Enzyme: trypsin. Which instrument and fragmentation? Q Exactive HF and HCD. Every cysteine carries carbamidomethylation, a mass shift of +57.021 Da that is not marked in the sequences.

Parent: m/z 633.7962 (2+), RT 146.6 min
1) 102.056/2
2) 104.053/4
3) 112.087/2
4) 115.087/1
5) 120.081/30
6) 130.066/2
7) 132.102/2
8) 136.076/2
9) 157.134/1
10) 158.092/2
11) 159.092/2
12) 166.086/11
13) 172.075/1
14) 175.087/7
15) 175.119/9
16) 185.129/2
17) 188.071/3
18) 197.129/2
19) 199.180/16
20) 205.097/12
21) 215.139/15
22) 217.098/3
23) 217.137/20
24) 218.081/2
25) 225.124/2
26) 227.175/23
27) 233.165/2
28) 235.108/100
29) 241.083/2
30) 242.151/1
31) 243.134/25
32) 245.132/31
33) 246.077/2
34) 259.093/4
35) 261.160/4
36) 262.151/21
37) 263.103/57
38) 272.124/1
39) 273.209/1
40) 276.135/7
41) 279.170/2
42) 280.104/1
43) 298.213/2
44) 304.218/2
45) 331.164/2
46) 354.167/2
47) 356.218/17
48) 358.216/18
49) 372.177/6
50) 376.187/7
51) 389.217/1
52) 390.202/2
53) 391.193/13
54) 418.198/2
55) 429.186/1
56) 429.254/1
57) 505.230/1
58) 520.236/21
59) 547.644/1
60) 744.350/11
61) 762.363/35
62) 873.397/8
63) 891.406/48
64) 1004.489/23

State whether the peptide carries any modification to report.
No.

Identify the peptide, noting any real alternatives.
DFLEELEESR
Est. probability: 99%

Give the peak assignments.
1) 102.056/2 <imm. E>
2) 104.053/4 <?>
3) 112.087/2 <imm. R-NH3>
4) 115.087/1 <?>
5) 120.081/30 <imm. F>
6) 130.066/2 <?>
7) 132.102/2 <?>
8) 136.076/2 <?>
9) 157.134/1 <?>
10) 158.092/2 <y1-NH3>
11) 159.092/2 <?>
12) 166.086/11 <?>
13) 172.075/1 <?>
14) 175.087/7 <?>
15) 175.119/9 <y1>
16) 185.129/2 <?>
17) 188.071/3 <?>
18) 197.129/2 <?>
19) 199.180/16 <?>
20) 205.097/12 <?>
21) 215.139/15 <internal LE-CO>
22) 217.098/3 <?>
23) 217.137/20 <?>
24) 218.081/2 <?>
25) 225.124/2 <internal LE-H2O>
26) 227.175/23 <?>
27) 233.165/2 <internal FL-CO>
28) 235.108/100 <a2>
29) 241.083/2 <internal EE-H2O>
30) 242.151/1 <?>
31) 243.134/25 <internal LE>
32) 245.132/31 <?>
33) 246.077/2 <?>
34) 259.093/4 <internal EE>
35) 261.160/4 <internal FL>
36) 262.151/21 <y2>
37) 263.103/57 <b2>
38) 272.124/1 <?>
39) 273.209/1 <?>
40) 276.135/7 <?>
41) 279.170/2 <?>
42) 280.104/1 <?>
43) 298.213/2 <?>
44) 304.218/2 <?>
45) 331.164/2 <?>
46) 354.167/2 <internal LEE-H2O>
47) 356.218/17 <?>
48) 358.216/18 <?>
49) 372.177/6 <internal LEE>
50) 376.187/7 <b3>
51) 389.217/1 <?>
52) 390.202/2 <internal FLE>
53) 391.193/13 <y3>
54) 418.198/2 <?>
55) 429.186/1 <?>
56) 429.254/1 <?>
57) 505.230/1 <b4>
58) 520.236/21 <y4>
59) 547.644/1 <?>
60) 744.350/11 <y6-H2O>
61) 762.363/35 <y6>
62) 873.397/8 <y7-H2O>
63) 891.406/48 <y7>
64) 1004.489/23 <y8>

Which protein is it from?
Spectrin beta chain, erythrocytic (SPTB, P11277), residues 787 to 796.

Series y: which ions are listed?
y1, y2, y3, y4, y6, y7 and y8.

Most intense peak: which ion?
m/z 235.108 is a2: the first 2 residues (DF), charge 1+, minus CO.